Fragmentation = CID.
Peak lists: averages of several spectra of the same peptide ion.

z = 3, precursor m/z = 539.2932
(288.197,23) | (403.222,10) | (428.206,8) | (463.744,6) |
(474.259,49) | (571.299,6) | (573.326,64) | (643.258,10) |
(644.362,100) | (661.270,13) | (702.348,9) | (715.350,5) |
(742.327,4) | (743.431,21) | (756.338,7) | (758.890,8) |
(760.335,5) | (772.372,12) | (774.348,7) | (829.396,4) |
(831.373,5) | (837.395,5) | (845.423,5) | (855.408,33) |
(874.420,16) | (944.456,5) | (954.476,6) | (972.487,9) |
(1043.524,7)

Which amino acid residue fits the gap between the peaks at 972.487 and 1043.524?
The match is alanine (A): gap 71.037, residue mass 71.037.

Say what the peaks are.
ion	m/z
y2	288.197
y3	403.222
y4	474.259
y5	573.326
y6	644.362
y7	743.431
y14++	702.348
y15++	758.890
b5	571.299
b7	715.350
b8	772.372
b10	972.487
b11	1043.524
b9-H2O	855.408
b9-H2O++	428.206
b10-H2O	954.476

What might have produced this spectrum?
VLDKDGSGTVAVADLR
Confidence: near certain, 99%

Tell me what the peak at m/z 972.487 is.
Peak m/z 972.487 -> b10: the first 10 residues (VLDKDGSGTV), charge 1+.